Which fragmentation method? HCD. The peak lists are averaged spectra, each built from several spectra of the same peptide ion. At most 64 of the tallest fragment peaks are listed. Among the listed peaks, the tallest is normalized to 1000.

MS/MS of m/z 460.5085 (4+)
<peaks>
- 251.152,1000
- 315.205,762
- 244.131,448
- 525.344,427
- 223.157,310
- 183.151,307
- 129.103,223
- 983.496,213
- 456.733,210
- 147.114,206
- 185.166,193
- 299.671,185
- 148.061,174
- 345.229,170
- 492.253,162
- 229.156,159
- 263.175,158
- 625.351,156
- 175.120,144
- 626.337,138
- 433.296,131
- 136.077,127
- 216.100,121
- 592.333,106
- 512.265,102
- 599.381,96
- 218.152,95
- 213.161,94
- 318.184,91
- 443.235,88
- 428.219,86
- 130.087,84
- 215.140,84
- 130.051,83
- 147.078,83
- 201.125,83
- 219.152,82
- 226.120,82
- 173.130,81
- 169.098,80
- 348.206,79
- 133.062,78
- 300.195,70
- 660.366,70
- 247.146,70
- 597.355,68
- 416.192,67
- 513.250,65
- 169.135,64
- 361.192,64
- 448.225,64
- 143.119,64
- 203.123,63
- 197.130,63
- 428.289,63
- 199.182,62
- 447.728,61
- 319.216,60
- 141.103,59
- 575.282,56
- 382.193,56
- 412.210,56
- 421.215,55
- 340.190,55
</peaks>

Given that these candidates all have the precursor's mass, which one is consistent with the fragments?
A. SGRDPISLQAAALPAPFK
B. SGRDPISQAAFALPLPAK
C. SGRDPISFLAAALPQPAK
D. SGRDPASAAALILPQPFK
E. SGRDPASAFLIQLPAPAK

SGRDPISQAAFALPLPAK (B). Counting the matched b and y ions gives 4 for A, 13 for B, 6 for C, 3 for D and 5 for E.

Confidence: firm
Marked peaks: 315.205: y3 | 525.344: y5 | 129.103: y1-H2O | 983.496: b10 | 456.733: b9++ | 147.114: y1 | 492.253: b10++ | 263.175: y5++ | 626.337: b6 | 218.152: y2 | 130.087: y1-NH3 | 201.125: y2-NH3 | 416.192: b4 | 513.250: b5 | 361.192: internal AAFA | 448.225: b9-NH3++ | 428.289: y4 | 447.728: b9-H2O++ | 412.210: b8-H2O++ | 421.215: b8++